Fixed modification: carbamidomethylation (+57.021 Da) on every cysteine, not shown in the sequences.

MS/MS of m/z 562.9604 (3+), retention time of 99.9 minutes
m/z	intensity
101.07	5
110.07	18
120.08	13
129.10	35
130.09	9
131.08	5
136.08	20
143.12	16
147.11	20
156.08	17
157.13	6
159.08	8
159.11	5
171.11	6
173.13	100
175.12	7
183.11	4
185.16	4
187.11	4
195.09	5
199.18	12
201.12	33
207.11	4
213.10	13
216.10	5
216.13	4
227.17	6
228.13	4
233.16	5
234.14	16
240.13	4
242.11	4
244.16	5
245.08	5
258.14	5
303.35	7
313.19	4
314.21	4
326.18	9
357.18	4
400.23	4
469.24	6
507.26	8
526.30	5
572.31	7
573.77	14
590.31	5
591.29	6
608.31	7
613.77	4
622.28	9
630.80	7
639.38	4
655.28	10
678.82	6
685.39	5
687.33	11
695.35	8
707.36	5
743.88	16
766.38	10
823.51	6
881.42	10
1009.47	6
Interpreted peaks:
147.11 → y1 +K
234.14 → y2 +S
507.26 → y4 +CI
608.31 → y5 +T
881.42 → y7 +CL
1009.47 → y8 +Q
573.77 → y9^2 +H
630.80 → y10^2 +N
687.33 → y11^2 +L
743.88 → y12^2 +L
201.12 → b2 +SL
314.21 → b3 +L
129.10 → y1-18
130.09 → y1-17
216.13 → y2-18
622.28 → y10-17^2
678.82 → y11-17^2
183.11 → b2-18
173.13 → a2
199.18 → int. LL-28
227.17 → int. LL
228.13 → int. LN
101.07 → immonium Q
110.07 → immonium H
Proposed peptides:
- SLLLNHQCLTCISK (0.99)
Molecular formula: C71H123N21O22S2
Matched intensity: 57%
Measured neutral mass: 1685.859 Da
Order taken from the database: S1-L2, C8-L9, C11-I12

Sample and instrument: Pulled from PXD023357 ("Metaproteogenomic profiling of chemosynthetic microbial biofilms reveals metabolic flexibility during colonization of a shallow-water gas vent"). The sample: organism: microbial mat metagenome (Epsilon- and Gammaproteobacteria); material: filamentous microbial biofilm; setting: shallow-water marine gas vent, about 3 m depth; extract: total protein, Laemmli buffer and urea, in-gel trypsin digest; method: label-free nanoLC-MS/MS, C18, Q Exactive HF, data-dependent acquisition. Proteins were cut into peptides with trypsin.